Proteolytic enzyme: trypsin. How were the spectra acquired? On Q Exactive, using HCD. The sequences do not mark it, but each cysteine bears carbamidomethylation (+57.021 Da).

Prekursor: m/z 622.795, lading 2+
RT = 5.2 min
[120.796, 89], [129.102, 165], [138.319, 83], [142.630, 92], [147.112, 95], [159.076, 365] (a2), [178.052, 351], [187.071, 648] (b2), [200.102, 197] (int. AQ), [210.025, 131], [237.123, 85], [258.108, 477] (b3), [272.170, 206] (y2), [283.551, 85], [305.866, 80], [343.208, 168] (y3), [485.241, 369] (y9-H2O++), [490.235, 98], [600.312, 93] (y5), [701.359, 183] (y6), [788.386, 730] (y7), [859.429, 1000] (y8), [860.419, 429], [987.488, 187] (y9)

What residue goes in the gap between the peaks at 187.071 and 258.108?
With a residue mass of 71.037, alanine (A) matches the gap of 71.037.

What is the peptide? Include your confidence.
1. DAAQASTQEAPR, probability 99%